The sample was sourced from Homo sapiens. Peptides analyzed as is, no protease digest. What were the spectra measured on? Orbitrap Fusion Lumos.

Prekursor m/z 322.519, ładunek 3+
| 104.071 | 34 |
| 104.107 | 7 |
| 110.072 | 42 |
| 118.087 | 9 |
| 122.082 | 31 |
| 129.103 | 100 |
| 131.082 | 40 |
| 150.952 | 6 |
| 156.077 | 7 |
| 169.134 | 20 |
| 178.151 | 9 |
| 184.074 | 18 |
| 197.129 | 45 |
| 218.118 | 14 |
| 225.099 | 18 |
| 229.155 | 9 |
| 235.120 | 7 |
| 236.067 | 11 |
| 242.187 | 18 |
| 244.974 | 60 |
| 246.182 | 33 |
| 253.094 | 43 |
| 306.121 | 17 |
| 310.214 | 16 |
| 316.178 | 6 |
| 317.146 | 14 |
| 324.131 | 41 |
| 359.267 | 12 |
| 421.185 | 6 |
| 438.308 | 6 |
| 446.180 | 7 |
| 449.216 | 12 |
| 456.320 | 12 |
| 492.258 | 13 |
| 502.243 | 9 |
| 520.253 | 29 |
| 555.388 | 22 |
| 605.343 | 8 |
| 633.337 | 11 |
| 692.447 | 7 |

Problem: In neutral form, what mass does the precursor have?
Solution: 964.535 Da, where the mass equals 3 times (m/z − 1.00728).

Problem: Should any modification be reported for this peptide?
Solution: No reportable modification.

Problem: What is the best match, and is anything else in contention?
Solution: {"SADHPVIKV": "98%"}

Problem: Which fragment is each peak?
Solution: 118.087 y1, 246.182 y2, 359.267 y3, 555.388 y5, 692.447 y6, 229.155 y2-NH3, 131.082 a2, 310.214 int. PVI, 324.131 int. ADH, 421.185 int. ADHP, 438.308 int. PVIK, 449.216 int. DHPV, 110.072 H immonium

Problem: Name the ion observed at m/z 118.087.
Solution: The ion y1 gives the peak at m/z 118.087; it corresponds to the last residue (V), charge 1+.

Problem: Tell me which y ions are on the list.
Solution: y1, y2, y3, y5 and y6.

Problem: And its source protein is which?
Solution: Ubiquitin-protein ligase E3C (UBE3C, Q15386), residues 987 to 995.